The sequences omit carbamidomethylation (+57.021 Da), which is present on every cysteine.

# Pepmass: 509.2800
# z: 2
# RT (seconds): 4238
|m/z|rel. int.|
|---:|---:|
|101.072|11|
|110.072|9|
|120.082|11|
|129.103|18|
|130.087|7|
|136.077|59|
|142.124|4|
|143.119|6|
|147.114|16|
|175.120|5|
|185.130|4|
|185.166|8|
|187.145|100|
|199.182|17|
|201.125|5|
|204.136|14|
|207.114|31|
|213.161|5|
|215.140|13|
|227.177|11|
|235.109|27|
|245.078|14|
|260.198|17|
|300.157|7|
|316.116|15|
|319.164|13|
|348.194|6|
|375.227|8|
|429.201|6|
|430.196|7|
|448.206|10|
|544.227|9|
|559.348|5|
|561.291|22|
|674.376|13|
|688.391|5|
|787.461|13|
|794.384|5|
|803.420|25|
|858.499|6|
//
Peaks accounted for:
* 147.114 = y1
* 260.198 = y2
* 375.227 = y3
* 559.348 = y5
* 688.391 = y6
* 803.420 = y7
* 215.140 = b2
* 129.103 = y1-H2O
* 130.087 = y1-NH3
* 187.145 = a2
* 300.157 = ALD internal
* 316.116 = DEA internal
* 429.201 = LDEA internal
Top candidate: TLDEALDIK - 0.99
Modifications: none
Chemical formula: C44H76N10O17
From protein: Iron-sulfur cluster assembly protein (ISU1, Q5AGZ0)
Location: 115-123
Species: Candida albicans
Measured neutral mass: 1016.545 Da

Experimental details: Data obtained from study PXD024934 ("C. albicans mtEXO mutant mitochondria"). The specimen is from Candida albicans. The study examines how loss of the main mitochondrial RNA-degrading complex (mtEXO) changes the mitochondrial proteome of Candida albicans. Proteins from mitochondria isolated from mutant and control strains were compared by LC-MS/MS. Recorded for this sample: material: isolated mitochondria; extract: FASP trypsin digest. The peptides result from digestion with trypsin. Setup: LTQ Orbitrap Elite, HCD.